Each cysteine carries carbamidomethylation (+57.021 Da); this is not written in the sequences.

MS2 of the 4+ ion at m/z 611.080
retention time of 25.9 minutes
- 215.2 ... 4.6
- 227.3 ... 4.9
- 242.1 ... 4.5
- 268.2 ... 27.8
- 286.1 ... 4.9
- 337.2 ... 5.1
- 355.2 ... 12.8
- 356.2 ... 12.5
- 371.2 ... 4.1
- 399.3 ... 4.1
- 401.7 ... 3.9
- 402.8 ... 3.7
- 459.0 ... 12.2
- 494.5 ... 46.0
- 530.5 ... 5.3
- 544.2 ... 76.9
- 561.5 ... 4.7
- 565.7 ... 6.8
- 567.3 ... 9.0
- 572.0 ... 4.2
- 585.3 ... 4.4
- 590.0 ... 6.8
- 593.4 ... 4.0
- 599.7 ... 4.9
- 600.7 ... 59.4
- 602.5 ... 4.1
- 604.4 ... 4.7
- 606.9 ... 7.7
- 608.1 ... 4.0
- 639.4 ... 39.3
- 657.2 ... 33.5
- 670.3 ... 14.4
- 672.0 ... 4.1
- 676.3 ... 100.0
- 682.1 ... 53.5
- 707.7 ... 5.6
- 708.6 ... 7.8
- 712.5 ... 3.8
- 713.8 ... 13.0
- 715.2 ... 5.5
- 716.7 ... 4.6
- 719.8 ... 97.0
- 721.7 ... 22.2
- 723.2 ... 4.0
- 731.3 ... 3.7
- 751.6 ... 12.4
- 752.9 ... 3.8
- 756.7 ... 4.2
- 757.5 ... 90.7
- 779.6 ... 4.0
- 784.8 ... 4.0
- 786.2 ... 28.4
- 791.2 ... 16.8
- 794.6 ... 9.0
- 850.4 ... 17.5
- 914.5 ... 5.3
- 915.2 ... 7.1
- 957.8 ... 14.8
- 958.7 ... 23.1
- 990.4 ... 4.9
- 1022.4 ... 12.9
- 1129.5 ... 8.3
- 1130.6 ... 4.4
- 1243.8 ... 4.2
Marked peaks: {"719.8": "y19³⁺", "757.5": "y20³⁺", "544.2": "y10²⁺", "600.7": "y11²⁺", "682.1": "y18³⁺", "494.5": "y9²⁺", "639.4": "y17³⁺", "657.2": "y12²⁺", "786.2": "y14²⁺", "268.2": "b3-H2O", "721.7": "y13²⁺", "850.4": "y15²⁺", "791.2": "y21³⁺", "957.8": "y17²⁺", "1022.4": "y18²⁺", "459.0": "y8²⁺", "567.3": "y15³⁺", "1129.5": "b10", "914.5": "y16²⁺", "337.2": "y6²⁺", "286.1": "b3", "1130.6": "b10 iso1", "585.3": "y5-NH3", "602.5": "y5", "399.3": "b4", "401.7": "y7²⁺"}
Potential peptides: {"ATLLQSEKEELLVANEAAERAR": "very strong"}
Mods: none
Chemical formula: C103H177N31O37
Monoisotopic mass: 2440.2922 Da
Cleavages seen: 17 of 21
From protein: Myosin-4 (unc-54, P02566)
Taxon: Caenorhabditis elegans

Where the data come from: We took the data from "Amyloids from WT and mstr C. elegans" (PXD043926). Sample organism: Caenorhabditis elegans. The sample: strain: N2; genotype: wild type; material: whole worms; time: young adult; extract: amyloid enrichment (water-recovered, NaCl-precipitated insoluble fraction). Proteolytic enzyme: trypsin. Recorded with HCD fragmentation (instrument: Orbitrap Fusion Lumos). Fragment masses are of low resolution, good to about 0.5 m/z.